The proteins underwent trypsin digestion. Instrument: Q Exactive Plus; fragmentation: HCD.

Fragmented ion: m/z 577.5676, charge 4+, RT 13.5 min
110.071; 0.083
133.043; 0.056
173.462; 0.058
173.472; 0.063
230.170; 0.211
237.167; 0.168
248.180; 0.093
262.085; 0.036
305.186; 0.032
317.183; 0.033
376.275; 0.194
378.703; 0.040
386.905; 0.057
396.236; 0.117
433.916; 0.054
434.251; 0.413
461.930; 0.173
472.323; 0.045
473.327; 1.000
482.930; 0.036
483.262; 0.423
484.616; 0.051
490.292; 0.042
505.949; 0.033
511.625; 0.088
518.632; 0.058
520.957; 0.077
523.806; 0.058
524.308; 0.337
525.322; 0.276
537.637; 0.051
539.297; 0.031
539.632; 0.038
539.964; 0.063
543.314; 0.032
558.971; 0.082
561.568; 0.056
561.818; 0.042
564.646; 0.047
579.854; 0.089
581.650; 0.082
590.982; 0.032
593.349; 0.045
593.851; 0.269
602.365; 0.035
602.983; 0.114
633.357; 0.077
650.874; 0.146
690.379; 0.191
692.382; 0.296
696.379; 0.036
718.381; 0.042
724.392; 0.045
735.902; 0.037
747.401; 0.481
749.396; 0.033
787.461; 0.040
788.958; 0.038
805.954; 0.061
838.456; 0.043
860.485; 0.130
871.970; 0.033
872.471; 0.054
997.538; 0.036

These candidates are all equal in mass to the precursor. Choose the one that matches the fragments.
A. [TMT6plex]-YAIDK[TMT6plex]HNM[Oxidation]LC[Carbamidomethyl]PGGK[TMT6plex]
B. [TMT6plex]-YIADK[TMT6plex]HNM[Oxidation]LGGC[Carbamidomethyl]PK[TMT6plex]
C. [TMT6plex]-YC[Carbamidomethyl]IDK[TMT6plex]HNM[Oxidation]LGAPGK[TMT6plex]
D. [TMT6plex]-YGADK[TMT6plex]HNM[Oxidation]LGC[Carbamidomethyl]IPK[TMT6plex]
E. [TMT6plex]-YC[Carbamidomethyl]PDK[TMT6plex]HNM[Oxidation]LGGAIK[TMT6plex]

[TMT6plex]-YIADK[TMT6plex]HNM[Oxidation]LGGC[Carbamidomethyl]PK[TMT6plex], option B. Series b and y, matched ions: 13 for A, 20 for B, 1 for C, 3 for D and 1 for E.

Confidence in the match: high
Annotation:
473.33,y2
747.40,y5
483.26,b8^3
434.25,b7^3
692.38,b4
525.32,b5^2
593.85,b6^2
230.17,tag ion
376.28,y1
690.38,y4
237.17,y2^2
650.87,b7^2
860.49,y6
396.24,b6^3
110.07,imm H
558.97,b11^3
633.36,y3
520.96,b9^3
539.96,b10^3
133.04,imm C(cam)
561.57,prec-CH4SO^4
724.39,b8^2
561.82,prec-CH4SO^4 13C
539.63,y10^3 13C
262.09,internal-NM[Oxidation]
317.18,y3^2
539.30,y10^3